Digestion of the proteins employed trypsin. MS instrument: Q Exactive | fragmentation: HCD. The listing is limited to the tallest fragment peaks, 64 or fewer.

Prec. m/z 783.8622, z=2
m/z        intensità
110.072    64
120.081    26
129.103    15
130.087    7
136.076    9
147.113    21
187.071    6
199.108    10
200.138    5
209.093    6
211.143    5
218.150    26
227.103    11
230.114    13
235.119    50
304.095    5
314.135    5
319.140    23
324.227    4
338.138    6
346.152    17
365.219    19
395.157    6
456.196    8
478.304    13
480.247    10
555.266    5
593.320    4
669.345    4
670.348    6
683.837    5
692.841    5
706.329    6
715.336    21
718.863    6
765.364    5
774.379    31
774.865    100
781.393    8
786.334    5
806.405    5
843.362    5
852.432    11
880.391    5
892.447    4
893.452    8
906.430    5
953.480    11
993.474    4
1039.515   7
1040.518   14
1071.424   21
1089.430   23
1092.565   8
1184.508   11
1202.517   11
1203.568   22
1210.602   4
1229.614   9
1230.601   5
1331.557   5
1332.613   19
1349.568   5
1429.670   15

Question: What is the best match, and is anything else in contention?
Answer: {"HPESYTAGMDIFAK": "90%"}

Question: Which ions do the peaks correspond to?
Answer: 147.113 y_1+, 218.150 y_2+, 365.219 y_3+, 478.304 y_4+, 781.393 y_7+, 852.432 y_8+, 953.480 y_9+, 1203.568 y_11+, 1332.613 y_12+, 1429.670 y_13+, 715.336 y_13++, 235.119 b_2+, 786.334 b_7+, 843.362 b_8+, 1089.430 b_10+, 1202.517 b_11+, 1349.568 b_12+, 129.103 y_1-H2O+, 130.087 y_1-NH3+, 200.138 y_2-H2O+, 706.329 y_13-H2O++, 346.152 b_3-H2O+, 1071.424 b_10-H2O+, 1184.508 b_11-H2O+, 1331.557 b_12-H2O+, 774.865 p-H2O++, 199.108 PE-CO internal, 209.093 PE-H2O internal, 227.103 PE internal, 230.114 TAG internal, 304.095 GMD internal, 314.135 PES internal, 110.072 H immonium, 120.081 F immonium, 136.076 Y immonium